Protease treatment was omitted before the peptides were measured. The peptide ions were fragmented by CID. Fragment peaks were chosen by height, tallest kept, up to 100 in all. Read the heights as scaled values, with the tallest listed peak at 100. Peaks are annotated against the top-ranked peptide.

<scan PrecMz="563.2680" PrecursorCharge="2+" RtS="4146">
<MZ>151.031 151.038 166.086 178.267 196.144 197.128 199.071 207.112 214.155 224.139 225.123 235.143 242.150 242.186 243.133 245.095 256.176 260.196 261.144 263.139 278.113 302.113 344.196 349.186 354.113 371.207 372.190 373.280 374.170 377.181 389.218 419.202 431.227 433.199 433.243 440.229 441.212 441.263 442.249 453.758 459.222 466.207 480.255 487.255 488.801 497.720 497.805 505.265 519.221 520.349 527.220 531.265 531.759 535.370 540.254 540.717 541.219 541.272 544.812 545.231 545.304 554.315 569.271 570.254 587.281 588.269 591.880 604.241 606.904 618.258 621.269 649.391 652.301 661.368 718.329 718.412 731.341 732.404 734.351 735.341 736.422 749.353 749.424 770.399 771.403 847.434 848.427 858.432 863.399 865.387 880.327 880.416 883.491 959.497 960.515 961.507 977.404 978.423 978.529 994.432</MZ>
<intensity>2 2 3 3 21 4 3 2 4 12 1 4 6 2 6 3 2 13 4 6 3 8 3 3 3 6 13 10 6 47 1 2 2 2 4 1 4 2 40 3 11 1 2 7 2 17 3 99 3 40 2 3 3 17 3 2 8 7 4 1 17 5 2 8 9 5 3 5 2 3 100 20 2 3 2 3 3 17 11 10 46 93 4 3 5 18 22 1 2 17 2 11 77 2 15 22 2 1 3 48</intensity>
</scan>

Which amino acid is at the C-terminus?
L/I (leucine or isoleucine).

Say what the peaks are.
b5 (621.27); y4 (505.27); y6 (749.35); b8 (994.43); b3 (377.18); b7 (865.39); y4-H2O (487.26); y2-H2O (243.13); b2 (263.14); internal PFE (374.17); b5-NH3 (604.24); a2 (235.14); y2 (261.14); internal PM[Oxidation] (245.10); y6-H2O (731.34); internal YN (278.11); a3 (349.19); prec-CH4SO++ (531.27); internal PM[Oxidation]PFE (618.26); y5 (652.30); y7 (863.40); b8-NH3 (977.40); b6 (718.33)

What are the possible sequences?
1. VYNPM[Oxidation]PFEL | 99%
Another precursor seems to contribute: QIFSEFLLK/2 at m/z 562.82, with b2 (242.15); y2 (260.20); y3 (373.28); b3 (389.22); y4 (520.35); y5 (649.39); y6 (736.42); y7 (883.49); b8 (978.53)